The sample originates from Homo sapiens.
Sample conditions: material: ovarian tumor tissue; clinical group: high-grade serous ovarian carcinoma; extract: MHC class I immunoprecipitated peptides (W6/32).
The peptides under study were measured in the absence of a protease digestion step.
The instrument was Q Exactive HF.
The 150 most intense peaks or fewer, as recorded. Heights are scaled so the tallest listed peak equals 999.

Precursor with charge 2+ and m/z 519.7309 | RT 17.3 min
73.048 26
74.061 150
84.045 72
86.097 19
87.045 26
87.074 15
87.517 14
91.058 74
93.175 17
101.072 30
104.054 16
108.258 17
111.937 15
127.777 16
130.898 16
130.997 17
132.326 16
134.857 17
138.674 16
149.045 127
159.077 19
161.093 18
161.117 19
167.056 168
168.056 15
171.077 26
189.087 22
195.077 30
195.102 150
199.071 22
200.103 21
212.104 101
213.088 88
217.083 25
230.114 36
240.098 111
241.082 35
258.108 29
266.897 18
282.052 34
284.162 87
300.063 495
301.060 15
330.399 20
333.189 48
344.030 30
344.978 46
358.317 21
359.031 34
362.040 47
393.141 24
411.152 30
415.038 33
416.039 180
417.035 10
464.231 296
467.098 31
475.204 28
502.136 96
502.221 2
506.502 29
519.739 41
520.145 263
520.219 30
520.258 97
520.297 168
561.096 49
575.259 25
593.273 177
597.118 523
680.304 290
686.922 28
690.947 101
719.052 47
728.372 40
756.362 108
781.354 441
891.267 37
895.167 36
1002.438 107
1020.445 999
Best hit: QETSEMRSA (very high, 99%)
Molecular formula: C39H67N13O18S
Precursor error: +2.4 ppm
Matched intensity: 26%
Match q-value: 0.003
Protein: Myeloid leukemia factor 2 (MLF2, Q15773)
Location: 122-130
Species: Homo sapiens
Observed mass: 1037.447 Da
Ion assignments: immonium T 74.06; immonium E-H2O 84.05; a1 101.07; immonium M 104.05; y2-H2O 159.08; a2 230.11; b2-H2O 240.10; b2-NH3 241.08; b2 258.11; y3 333.19; y4 464.23; b8²⁺ 475.20; y5-H2O 575.26; y5 593.27; y6 680.30; y7 781.35